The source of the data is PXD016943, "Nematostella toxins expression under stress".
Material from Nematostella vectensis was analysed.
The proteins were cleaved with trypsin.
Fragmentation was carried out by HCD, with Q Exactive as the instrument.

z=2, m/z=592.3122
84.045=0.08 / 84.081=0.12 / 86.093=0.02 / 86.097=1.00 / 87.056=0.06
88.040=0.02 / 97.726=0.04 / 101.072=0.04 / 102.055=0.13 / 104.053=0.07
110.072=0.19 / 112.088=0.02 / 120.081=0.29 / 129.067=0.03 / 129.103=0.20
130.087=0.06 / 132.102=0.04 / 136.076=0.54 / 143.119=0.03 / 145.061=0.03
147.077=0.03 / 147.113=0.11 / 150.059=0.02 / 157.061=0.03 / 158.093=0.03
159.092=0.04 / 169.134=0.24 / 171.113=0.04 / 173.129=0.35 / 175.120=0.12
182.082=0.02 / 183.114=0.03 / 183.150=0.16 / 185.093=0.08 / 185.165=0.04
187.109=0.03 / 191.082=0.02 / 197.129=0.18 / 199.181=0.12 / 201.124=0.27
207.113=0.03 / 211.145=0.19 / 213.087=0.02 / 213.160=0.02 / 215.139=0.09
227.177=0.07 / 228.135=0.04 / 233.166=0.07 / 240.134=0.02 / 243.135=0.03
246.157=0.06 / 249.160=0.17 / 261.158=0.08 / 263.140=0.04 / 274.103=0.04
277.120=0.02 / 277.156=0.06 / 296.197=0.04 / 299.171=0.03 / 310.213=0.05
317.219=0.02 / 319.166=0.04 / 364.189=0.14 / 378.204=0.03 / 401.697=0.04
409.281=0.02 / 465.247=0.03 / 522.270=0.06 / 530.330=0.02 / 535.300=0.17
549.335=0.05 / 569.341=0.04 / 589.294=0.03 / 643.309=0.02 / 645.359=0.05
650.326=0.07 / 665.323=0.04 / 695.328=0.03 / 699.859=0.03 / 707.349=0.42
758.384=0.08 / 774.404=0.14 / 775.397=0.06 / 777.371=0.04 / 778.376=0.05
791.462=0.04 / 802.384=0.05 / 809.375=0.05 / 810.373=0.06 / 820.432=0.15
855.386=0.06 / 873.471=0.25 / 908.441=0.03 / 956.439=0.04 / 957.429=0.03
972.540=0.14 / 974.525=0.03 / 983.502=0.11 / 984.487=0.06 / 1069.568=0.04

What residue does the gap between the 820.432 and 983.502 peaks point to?
Taking the difference yields 163.070, in agreement with tyrosine (Y), residue mass 163.063.

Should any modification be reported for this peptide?
The answer is no.

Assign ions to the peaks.
147.113,y1
261.158,y3
465.247,y5
522.270,y6
650.326,y8
707.349,y9
820.432,y10
983.502,y11
201.124,b2
364.189,b3
129.103,y1-18
130.087,y1-17
187.109,y2-17
183.114,b2-18
758.384,b9-18
173.129,a2
101.072,int GA-28
129.067,int GA
143.119,int LG-28
171.113,int LG
228.135,int LGG
249.160,int IY-28
277.156,int IY
299.171,int LGGA
84.081,K-17 immonium
86.097,L/I immonium
120.081,F immonium
136.076,Y immonium

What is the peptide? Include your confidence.
SIYLGGAGGFGGK, 99%

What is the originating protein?
Peroxisomal multifunctional enzyme type 2 (NEMVEDRAFT_v1g217427, A7STV7), residues 452 to 464.

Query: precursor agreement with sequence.
theoretical_mz=592.3089; error=+5.5 ppm.